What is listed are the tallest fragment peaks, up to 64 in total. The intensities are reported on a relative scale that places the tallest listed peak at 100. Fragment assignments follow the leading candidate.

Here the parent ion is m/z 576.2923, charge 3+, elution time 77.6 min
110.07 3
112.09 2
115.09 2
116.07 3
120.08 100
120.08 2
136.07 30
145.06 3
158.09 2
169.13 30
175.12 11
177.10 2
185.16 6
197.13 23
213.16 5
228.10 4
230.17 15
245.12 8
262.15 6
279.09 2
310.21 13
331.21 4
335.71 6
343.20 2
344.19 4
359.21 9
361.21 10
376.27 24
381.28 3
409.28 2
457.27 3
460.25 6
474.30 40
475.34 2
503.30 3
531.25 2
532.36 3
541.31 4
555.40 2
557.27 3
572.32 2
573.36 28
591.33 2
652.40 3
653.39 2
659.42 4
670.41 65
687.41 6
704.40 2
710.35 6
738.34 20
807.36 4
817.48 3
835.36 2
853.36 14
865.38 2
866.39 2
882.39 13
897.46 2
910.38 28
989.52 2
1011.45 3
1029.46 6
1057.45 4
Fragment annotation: 175.12 -> y_1 +R; 262.15 -> y_2 +S; 361.21 -> y_3 +V; 474.30 -> y_4 +L; 573.36 -> y_5 +V; 670.41 -> y_6 +P; 335.71 -> y_6^2; 817.48 -> y_7 +F; 989.52 -> y_9 +N(deam)G; 359.21 -> b_1 +(tmt)-E; 460.25 -> b_2 +T; 738.34 -> b_4 +DY; 853.36 -> b_5 +N(deam); 910.38 -> b_6 +G; 1057.45 -> b_7 +F; 158.09 -> y_1-NH3; 245.12 -> y_2-NH3; 343.20 -> y_3-H2O; 344.19 -> y_3-NH3; 457.27 -> y_4-NH3; 652.40 -> y_6-H2O; 653.39 -> y_6-NH3; 557.27 -> b_3-H2O; 835.36 -> b_5-H2O; 331.21 -> a_1; 710.35 -> a_4; 882.39 -> a_6; 1029.46 -> a_7; 169.13 -> int(PV-CO); 185.16 -> int(VL-CO); 197.13 -> int(PV); 213.16 -> int(VL); 279.09 -> int(DY); 310.21 -> int(PVL); 409.28 -> int(PVLV); 112.09 -> immonium R-NH3; 120.08 -> immonium F; 136.07 -> immonium Y; 230.17 -> whole tag
Peptide: (tmt)-ETDYN(deam)GFPVLVSR
Confidence: 0.99
Elemental formula: C75[13C]4H120N17[15N]O25; Bond coverage: 11 of 12; Protein match: H(+)/Cl(-) exchange transporter 4 (Clcn4, Q61418); Protein's organism: Mus musculus; Neutral mass: 1725.855 Da

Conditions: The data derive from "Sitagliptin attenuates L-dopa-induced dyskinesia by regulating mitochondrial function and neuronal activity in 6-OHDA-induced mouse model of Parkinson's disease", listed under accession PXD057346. The analysed material came from Mus musculus. The sample: run type: fraction series; material: striatum; mixed conditions: vehicle + L-dopa and sitagliptin + L-dopa; fraction: fraction 09. Cleavage enzyme: trypsin. Fragmentation by HCD; spectra measured on Orbitrap Exploris 240.